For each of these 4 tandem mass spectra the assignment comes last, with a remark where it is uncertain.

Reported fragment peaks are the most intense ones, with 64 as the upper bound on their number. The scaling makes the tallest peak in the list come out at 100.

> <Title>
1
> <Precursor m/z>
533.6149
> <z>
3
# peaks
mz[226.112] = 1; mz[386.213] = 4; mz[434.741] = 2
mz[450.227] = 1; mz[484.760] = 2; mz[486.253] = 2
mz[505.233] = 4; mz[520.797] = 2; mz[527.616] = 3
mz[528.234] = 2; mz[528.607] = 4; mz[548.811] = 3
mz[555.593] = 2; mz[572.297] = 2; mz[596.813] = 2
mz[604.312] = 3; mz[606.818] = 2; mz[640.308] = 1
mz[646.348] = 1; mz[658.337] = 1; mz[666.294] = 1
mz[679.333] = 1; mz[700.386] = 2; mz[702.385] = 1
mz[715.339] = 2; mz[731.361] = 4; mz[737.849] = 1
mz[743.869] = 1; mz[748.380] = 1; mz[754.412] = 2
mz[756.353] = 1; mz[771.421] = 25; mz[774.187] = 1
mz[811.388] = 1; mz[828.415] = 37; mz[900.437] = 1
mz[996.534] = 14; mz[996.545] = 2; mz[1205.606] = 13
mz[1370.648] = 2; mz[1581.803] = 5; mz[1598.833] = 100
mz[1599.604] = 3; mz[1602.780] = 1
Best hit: LKEDK(hib)APQVDVDR - good
Annotation: 731.361 y_6, 828.415 y_7, 450.227 y_8 2+, 679.333 y_11 2+, 486.253 b_4, 700.386 b_5, 771.421 b_6, 386.213 b_6 2+, 434.741 b_7 2+, 996.534 b_8, 811.388 y_7-NH3, 596.813 b_10-H2O 2+, 646.348 b_11-H2O 2+, 527.616 p-H2O 3+, 1598.833 p

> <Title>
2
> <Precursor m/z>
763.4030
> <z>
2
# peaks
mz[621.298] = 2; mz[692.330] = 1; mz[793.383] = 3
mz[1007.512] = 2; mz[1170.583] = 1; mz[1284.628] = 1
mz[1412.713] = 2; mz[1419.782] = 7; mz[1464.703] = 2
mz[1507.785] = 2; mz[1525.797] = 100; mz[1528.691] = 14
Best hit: IKNYK(hib)TAPFDSR - tentative
Annotation: 621.298 y_5, 692.330 y_6, 793.383 y_7, 1007.512 y_8, 1170.583 y_9, 1284.628 y_10, 1412.713 y_11, 1525.797 p

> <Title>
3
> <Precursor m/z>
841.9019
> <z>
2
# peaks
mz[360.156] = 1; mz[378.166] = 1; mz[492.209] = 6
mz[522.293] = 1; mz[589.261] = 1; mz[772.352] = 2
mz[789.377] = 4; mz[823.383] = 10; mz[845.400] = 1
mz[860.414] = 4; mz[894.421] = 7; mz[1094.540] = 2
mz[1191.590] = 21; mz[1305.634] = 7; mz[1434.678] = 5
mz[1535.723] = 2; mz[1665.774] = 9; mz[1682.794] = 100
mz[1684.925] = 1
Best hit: FTENPK(lac)AGDEFVEK - fair
Annotation: 522.293 y_4, 823.383 y_7, 894.421 y_8, 1094.540 y_9, 1191.590 y_10, 1305.634 y_11, 1434.678 y_12, 1535.723 y_13, 378.166 b_3, 492.209 b_4, 589.261 b_5, 789.377 b_6, 860.414 b_7, 360.156 b_3-H2O, 772.352 b_6-NH3, 1682.794 p

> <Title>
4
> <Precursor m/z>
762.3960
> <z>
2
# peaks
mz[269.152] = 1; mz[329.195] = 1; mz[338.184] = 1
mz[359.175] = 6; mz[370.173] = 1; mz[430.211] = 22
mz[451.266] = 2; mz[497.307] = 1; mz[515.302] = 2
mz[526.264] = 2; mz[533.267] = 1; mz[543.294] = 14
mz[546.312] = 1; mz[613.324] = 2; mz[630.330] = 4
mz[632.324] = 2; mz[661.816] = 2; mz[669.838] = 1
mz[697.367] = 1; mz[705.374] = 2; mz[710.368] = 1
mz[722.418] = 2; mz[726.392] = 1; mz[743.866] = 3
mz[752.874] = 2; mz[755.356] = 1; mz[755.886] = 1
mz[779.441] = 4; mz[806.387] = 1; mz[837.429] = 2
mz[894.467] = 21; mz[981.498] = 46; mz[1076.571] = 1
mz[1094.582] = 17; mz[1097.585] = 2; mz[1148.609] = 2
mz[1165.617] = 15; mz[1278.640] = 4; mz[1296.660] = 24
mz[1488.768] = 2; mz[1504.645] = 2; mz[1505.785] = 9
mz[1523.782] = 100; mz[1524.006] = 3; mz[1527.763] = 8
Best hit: NIMALSDGGK(hib)LYR - good
Protein match: Calbindin (Calb1, P12658)
Location: 237-249
Annotation: 338.184 y_2, 451.266 y_3, 722.418 y_5, 779.441 y_6, 894.467 y_7, 981.498 y_8, 1094.582 y_9, 1165.617 y_10, 1296.660 y_11, 705.374 y_12 2+, 359.175 b_3, 430.211 b_4, 543.294 b_5, 630.330 b_6, 1076.571 y_9-H2O, 1278.640 y_11-H2O, 526.264 b_5-NH3, 515.302 a_5, 1523.782 p

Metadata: Sample source (organism): Mus musculus. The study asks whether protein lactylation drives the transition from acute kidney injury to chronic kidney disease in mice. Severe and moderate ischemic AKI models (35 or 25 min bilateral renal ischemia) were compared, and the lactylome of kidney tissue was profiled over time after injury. Digestion enzyme: trypsin. Tandem mass spectra were obtained on timsTOF Pro. Fragment peaks have been charge-reduced to 1+ wherever their charge could be determined.